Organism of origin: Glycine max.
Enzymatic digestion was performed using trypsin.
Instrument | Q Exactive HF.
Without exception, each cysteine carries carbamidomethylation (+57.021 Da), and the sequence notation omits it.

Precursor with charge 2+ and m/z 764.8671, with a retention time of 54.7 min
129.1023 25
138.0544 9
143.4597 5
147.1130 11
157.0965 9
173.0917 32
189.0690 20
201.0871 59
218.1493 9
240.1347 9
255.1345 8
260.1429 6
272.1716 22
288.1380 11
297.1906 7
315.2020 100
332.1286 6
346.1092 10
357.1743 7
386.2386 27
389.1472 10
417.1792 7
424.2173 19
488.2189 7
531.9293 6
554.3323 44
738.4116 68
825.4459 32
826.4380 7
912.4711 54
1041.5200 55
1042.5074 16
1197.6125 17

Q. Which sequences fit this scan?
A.
1. AEMGVESSPSPAAPAK, probability 99%

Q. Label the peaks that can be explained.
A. 147.11 [y1], 218.15 [y2], 315.20 [y3], 386.24 [y4], 554.33 [y6], 738.41 [y8], 825.45 [y9], 912.47 [y10], 1041.52 [y11], 1197.61 [y13], 201.09 [b2], 332.13 [b3], 389.15 [b4], 488.22 [b5], 129.10 [y1-H2O], 297.19 [y3-H2O], 173.09 [a2], 157.10 [GV internal], 189.07 [MG internal], 240.13 [PAA internal], 288.14 [MGV internal], 417.18 [EMGV internal], 424.22 [PSPAA internal]

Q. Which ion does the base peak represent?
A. The identity of the m/z 315.2020 peak is y3: the last 3 residues (PAK), charge 1+.

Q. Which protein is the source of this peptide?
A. Heat shock factor binding protein (LOC100800401, C6TFS4), residues 61 to 76.

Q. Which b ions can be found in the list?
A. b2, b3, b4 and b5.